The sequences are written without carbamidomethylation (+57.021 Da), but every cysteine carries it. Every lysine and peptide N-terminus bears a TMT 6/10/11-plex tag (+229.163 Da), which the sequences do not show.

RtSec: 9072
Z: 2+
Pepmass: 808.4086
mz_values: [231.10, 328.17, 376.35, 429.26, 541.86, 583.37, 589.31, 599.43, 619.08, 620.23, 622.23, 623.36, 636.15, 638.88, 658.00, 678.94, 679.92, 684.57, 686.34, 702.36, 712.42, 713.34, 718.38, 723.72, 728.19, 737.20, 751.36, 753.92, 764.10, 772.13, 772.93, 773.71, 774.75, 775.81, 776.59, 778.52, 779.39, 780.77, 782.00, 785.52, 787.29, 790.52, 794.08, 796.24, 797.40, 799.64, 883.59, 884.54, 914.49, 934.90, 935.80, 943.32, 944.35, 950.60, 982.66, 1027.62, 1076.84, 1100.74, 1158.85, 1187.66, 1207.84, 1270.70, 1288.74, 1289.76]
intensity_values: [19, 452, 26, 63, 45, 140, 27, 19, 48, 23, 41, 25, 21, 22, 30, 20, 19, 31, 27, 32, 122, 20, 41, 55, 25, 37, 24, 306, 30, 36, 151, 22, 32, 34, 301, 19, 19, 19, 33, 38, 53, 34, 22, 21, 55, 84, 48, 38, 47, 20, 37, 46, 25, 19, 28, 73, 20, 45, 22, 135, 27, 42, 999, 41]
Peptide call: EILAEELCTPPD, 0.99
PTMs: only the fixed ones; Intensity explained: 46%; Backbone bonds with an ion: 6 of 11; Source protein: Zinc phosphodiesterase ELAC protein 2 (ELAC2, Q9BQ52); Residues: 290-301
Fragment matches:
- y2, 231.10
- y3, 328.17
- y4, 429.26
- y5, 589.31
- y6, 702.36
- b5, 785.52
- b6, 914.49
- b7, 1027.62
- b8, 1187.66
- b9, 1288.74
- b9-H2O, 1270.70
- precursor-H2O²⁺, 799.64
- b9 iso1, 1289.76

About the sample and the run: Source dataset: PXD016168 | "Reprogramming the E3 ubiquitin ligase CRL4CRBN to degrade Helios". The analysed material came from Homo sapiens. The sample: run type: fraction series; strain: Jurkat; material: cells; health: T-cell acute lymphoblastic leukemia cell line; time: 4 hours; tmt channels: vehicle (DMSO) x3, ALV1 1 µM, ALV2 1 µM; fraction: 21. Digestion enzyme: trypsin. Run on Orbitrap Fusion Lumos, fragmented with CID. Fragment m/z values are accurate only to about 0.5.